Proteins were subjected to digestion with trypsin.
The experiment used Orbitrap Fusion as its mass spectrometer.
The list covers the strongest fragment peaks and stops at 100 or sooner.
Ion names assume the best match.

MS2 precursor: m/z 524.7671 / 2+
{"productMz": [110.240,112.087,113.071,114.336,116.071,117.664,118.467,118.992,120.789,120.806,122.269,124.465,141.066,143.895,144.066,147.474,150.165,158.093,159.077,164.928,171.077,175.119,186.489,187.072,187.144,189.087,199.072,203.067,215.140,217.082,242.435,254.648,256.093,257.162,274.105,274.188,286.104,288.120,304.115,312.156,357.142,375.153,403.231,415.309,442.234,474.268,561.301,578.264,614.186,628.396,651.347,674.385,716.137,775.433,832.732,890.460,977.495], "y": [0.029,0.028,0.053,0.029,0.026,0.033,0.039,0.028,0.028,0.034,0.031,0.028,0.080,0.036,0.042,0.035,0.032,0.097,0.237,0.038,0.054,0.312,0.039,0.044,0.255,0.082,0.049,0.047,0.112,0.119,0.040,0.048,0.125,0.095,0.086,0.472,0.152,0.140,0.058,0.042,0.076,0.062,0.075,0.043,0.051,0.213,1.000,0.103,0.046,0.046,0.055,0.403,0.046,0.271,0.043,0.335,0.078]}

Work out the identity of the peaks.
561.301: y5 | 274.188: y2 | 674.385: y6 | 890.460: y8 | 175.119: y1 | 775.433: y7 | 187.144: int. TL-CO | 159.077: b2 | 474.268: y4 | 286.104: int. SDT-H2O | 288.120: int. SAE | 256.093: b3-H2O | 217.082: int. DT | 215.140: int. TL | 158.093: y1-NH3 | 257.162: y2-NH3 | 274.105: b3 | 189.087: int. DT-CO | 141.066: b2-H2O | 977.495: y9 | 357.142: b4-H2O | 403.231: y3 | 375.153: b4 | 304.115: int. SDT | 199.072: int. DT-H2O | 203.067: int. SD | 112.087: imm(R-NH3)

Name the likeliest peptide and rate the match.
1. ASDTLSAEVR: 0.99